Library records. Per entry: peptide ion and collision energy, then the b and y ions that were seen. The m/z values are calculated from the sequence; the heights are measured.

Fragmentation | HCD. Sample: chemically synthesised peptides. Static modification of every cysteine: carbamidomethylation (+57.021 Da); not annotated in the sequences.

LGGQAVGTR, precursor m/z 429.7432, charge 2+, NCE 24
#1 (171.1128, 28) <b2>
#2 (175.1190, 3) <y1>
#3 (228.1343, 8) <b3>
#4 (276.1666, 3) <y2>
#5 (316.1797, 3) <y6^2+>
#6 (333.1881, 56) <y3>
#7 (344.6905, 6) <y7^2+>
#8 (356.1928, 17) <b4>
#9 (373.2012, 3) <y8^2+>
#10 (427.2299, 10) <b5>
#11 (432.2565, 48) <y4>
#12 (503.2936, 80) <y5>
#13 (526.2984, 7) <b6>
#14 (631.3522, 10) <y6>
#15 (688.3737, 47) <y7>
#16 (745.3951, 100) <y8>

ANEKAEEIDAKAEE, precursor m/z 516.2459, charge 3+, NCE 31
#1 (148.0604, 39) <y1>
#2 (186.0873, 15) <b2>
#3 (277.1030, 3) <y2>
#4 (315.1299, 7) <b3>
#5 (331.6532, 2) <y6^2+>
#6 (348.1401, 5) <y3>
#7 (386.6772, 6) <b7^2+>
#8 (388.1953, 5) <y7^2+>
#9 (443.2249, 4) <b4>
#10 (476.2351, 17) <y4>
#11 (514.2620, 8) <b5>
#12 (547.2722, 35) <y5>
#13 (616.8039, 9) <y11^2+>
#14 (635.8173, 6) <b12^2+>
#15 (643.3046, 14) <b6>
#16 (662.2991, 100) <y6>
#17 (681.3252, 23) <y12^2+>
#18 (700.3386, 4) <b13^2+>
#19 (738.3466, 11) <y13^2+>
#20 (772.3472, 77) <b7>
#21 (775.3832, 21) <y7>
#22 (904.4258, 4) <y8>
#23 (1104.5055, 5) <y10>

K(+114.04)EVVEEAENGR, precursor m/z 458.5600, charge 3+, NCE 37
#1 (175.1190, 28) <y1>
#2 (232.1404, 23) <y2>
#3 (273.6352, 2) <y5^2+>
#4 (346.1833, 88) <y3>
#5 (372.1878, 35) <b2>
#6 (471.2562, 90) <b3>
#7 (475.2259, 91) <y4>
#8 (546.2631, 100) <y5>
#9 (570.3246, 37) <b4>
#10 (675.3057, 43) <y6>
#11 (699.3672, 20) <b5>
#12 (804.3483, 25) <y7>
#13 (828.4098, 11) <b6>
#14 (903.4166, 5) <y8>

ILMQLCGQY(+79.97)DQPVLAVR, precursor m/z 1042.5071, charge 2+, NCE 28
#1 (175.1190, 28) <y1>
#2 (227.1754, 28) <b2>
#3 (274.1874, 25) <y2>
#4 (345.2245, 49) <y3>
#5 (358.2159, 7) <b3>
#6 (458.3085, 37) <y4>
#7 (486.2745, 33) <b4>
#8 (599.3585, 20) <b5>
#9 (654.4297, 83) <y6>
#10 (743.3314, 7) <y12^2+>
#11 (759.3892, 5) <b6>
#12 (782.4883, 36) <y7>
#13 (799.8735, 7) <y13^2+>
#14 (863.9028, 7) <y14^2+>
#15 (897.5153, 20) <y8>
#16 (929.4230, 19) <y15^2+>
#17 (944.4692, 4) <b8>
#18 (1140.5449, 32) <y9>
#19 (1302.5259, 5) <b10>
#20 (1325.6250, 100) <y11>
#21 (1430.5844, 12) <b11>
#22 (1485.6556, 46) <y12>
#23 (1598.7396, 38) <y13>
#24 (1626.7056, 5) <b13>

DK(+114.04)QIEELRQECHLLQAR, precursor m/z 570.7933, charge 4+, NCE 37
#1 (175.1190, 41) <y1>
#2 (246.1561, 52) <y2>
#3 (358.1721, 8) <b2>
#4 (369.2245, 6) <y6^2+>
#5 (374.2146, 29) <y3>
#6 (429.2036, 7) <b6^2+>
#7 (449.2398, 9) <y7^2+>
#8 (475.2578, 18) <y11^3+>
#9 (486.2307, 7) <b3>
#10 (487.2987, 100) <y4>
#11 (518.2719, 5) <y12^3+>
#12 (561.2861, 21) <y13^3+>
#13 (598.9808, 28) <y14^3+>
#14 (599.3148, 26) <b4>
#15 (600.3828, 68) <y5>
#16 (636.3195, 57) <b14^3+>
#17 (712.3830, 20) <y11^2+>
#18 (737.4417, 20) <y6>
#19 (776.9043, 40) <y12^2+>
#20 (841.4256, 91) <y13^2+>
#21 (897.4724, 5) <y7>
#22 (897.9676, 24) <y14^2+>
#23 (953.9756, 9) <b14^2+>
#24 (961.9969, 11) <y15^2+>
#25 (1026.5149, 6) <y8>

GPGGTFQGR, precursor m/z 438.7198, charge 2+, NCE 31
#1 (155.0815, 23) <b2>
#2 (175.1190, 6) <y1>
#3 (212.1030, 9) <b3>
#4 (232.1404, 7) <y2>
#5 (269.1244, 6) <b4>
#6 (360.1990, 7) <y3>
#7 (370.1721, 2) <b5>
#8 (410.2090, 39) <y8^2+>
#9 (507.2674, 21) <y4>
#10 (608.3151, 16) <y5>
#11 (665.3365, 23) <y6>
#12 (722.3580, 100) <y7>

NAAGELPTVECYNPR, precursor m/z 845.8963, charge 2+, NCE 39
#1 (175.1190, 18) <y1>
#2 (186.0873, 55) <b2>
#3 (257.1244, 33) <b3>
#4 (272.1717, 37) <y2>
#5 (314.1459, 11) <b4>
#6 (386.2146, 7) <y3>
#7 (443.1885, 9) <b5>
#8 (549.2780, 8) <y4>
#9 (556.2725, 3) <b6>
#10 (709.3086, 28) <y5>
#11 (838.3512, 18) <y6>
#12 (937.4196, 12) <y7>
#13 (1038.4673, 11) <y8>
#14 (1135.5200, 100) <y9>
#15 (1248.6041, 16) <y10>
#16 (1434.6682, 8) <y12>
#17 (1505.7053, 3) <y13>

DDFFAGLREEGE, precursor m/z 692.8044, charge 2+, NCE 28
#1 (148.0604, 9) <y1>
#2 (205.0819, 17) <y2>
#3 (231.0612, 25) <b2>
#4 (378.1296, 70) <b3>
#5 (504.2433, 5) <y9^2+>
#6 (525.1980, 14) <b4>
#7 (577.7775, 3) <y10^2+>
#8 (596.2351, 8) <b5>
#9 (619.2682, 24) <y5>
#10 (653.2566, 2) <b6>
#11 (732.3522, 11) <y6>
#12 (766.3406, 1) <b7>
#13 (789.3737, 95) <y7>
#14 (860.4108, 100) <y8>
#15 (922.4418, 5) <b8>
#16 (1007.4792, 44) <y9>
#17 (1051.4844, 3) <b9>
#18 (1154.5476, 4) <y10>
#19 (1180.5270, 8) <b10>
#20 (1237.5483, 2) <b11>

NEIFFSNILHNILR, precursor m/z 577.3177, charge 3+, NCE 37
#1 (175.1190, 25) <y1>
#2 (244.0928, 100) <b2>
#3 (288.2030, 10) <y2>
#4 (326.6981, 18) <y5^2+>
#5 (357.1768, 30) <b3>
#6 (383.2401, 10) <y6^2+>
#7 (401.2871, 9) <y3>
#8 (439.7822, 5) <y7^2+>
#9 (496.8036, 10) <y8^2+>
#10 (515.3300, 46) <y4>
#11 (540.3196, 32) <y9^2+>
#12 (613.8538, 26) <y10^2+>
#13 (652.3889, 95) <y5>
#14 (687.3881, 17) <y11^2+>
#15 (743.9301, 2) <y12^2+>
#16 (765.4730, 90) <y6>
#17 (878.5571, 19) <y7>
#18 (992.6000, 19) <y8>
#19 (1079.6320, 43) <y9>
#20 (1226.7004, 17) <y10>
#21 (1373.7688, 3) <y11>

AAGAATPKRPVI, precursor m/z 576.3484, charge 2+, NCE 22
#1 (143.0815, 7) <b2>
#2 (200.1030, 14) <b3>
#3 (271.1401, 35) <b4>
#4 (328.2231, 16) <y3>
#5 (342.1772, 33) <b5>
#6 (355.2396, 4) <y6^2+>
#7 (405.7634, 15) <y7^2+>
#8 (412.7405, 2) <b9^2+>
#9 (441.2820, 23) <y8^2+>
#10 (443.2249, 30) <b6>
#11 (461.2669, 2) <b10^2+>
#12 (476.8005, 14) <y9^2+>
#13 (484.3242, 8) <y4>
#14 (505.3113, 75) <y10^2+>
#15 (510.8011, 45) <b11^2+>
#16 (540.8298, 23) <y11^2+>
#17 (668.3726, 3) <b8>
#18 (709.4719, 100) <y6>
#19 (810.5196, 37) <y7>
#20 (824.4737, 13) <b9>
#21 (881.5567, 28) <y8>
#22 (1009.6153, 6) <y10>

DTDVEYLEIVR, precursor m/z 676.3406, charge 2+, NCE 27
#1 (175.1190, 10) <y1>
#2 (217.0819, 20) <b2>
#3 (274.1874, 10) <y2>
#4 (332.1089, 79) <b3>
#5 (387.2714, 13) <y3>
#6 (431.1772, 20) <b4>
#7 (516.3140, 27) <y4>
#8 (560.2198, 12) <b5>
#9 (629.3981, 33) <y5>
#10 (723.2832, 5) <b6>
#11 (792.4614, 67) <y6>
#12 (836.3672, 2) <b7>
#13 (921.5040, 100) <y7>
#14 (965.4099, 2) <b8>
#15 (1020.5724, 20) <y8>
#16 (1135.5994, 24) <y9>

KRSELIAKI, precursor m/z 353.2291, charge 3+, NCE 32
#1 (132.1019, 85) <y1>
#2 (251.1426, 15) <b4^2+>
#3 (260.1969, 95) <y2>
#4 (307.6847, 30) <b5^2+>
#5 (331.2340, 70) <y3>
#6 (364.2267, 10) <b6^2+>
#7 (444.3181, 35) <y4>
#8 (501.2780, 85) <b4>
#9 (614.3621, 100) <b5>
#10 (727.4461, 45) <b6>
#11 (798.4832, 40) <b7>

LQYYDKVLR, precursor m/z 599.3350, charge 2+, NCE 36
#1 (175.1190, 19) <y1>
#2 (242.1499, 41) <b2>
#3 (288.2030, 9) <y2>
#4 (315.7003, 1) <y5^2+>
#5 (387.2714, 11) <y3>
#6 (397.2320, 6) <y6^2+>
#7 (405.2133, 3) <b3>
#8 (478.7636, 10) <y7^2+>
#9 (515.3664, 48) <y4>
#10 (542.7929, 2) <y8^2+>
#11 (630.3933, 31) <y5>
#12 (793.4567, 48) <y6>
#13 (956.5200, 100) <y7>
#14 (1084.5786, 7) <y8>